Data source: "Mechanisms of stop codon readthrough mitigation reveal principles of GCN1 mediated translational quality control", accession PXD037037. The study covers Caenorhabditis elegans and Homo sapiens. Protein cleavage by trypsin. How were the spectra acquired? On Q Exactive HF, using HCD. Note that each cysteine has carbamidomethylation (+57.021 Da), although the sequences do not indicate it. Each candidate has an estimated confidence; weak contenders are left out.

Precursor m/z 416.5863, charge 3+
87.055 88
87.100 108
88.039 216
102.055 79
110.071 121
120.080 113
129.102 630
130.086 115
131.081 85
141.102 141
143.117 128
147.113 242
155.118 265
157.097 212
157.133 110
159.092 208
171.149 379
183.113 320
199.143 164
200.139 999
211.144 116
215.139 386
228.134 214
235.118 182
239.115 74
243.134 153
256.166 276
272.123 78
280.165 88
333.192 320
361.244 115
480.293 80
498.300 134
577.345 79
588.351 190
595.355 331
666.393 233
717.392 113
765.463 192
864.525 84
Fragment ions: 200.14: a2; 129.10: y1-18; 595.36: y5; 256.17: int(GVV); 147.11: y1; 666.39: y6; 228.13: b2; 765.46: y7; 498.30: y4; 110.07: immonium H; 361.24: y3; 130.09: y1-17; 87.06: a1; 864.53: y8; 480.29: y4-18; 577.35: y5-18
Leading candidate: NLGVVVAPHTLK (99%)
Calculated monoisotopic mass: 1246.7398 Da
Share of listed intensity explained: 48%
Cleavages seen: 8 of 11
Order not shown by the fragments: N1-L2, G3-V4, T10-L11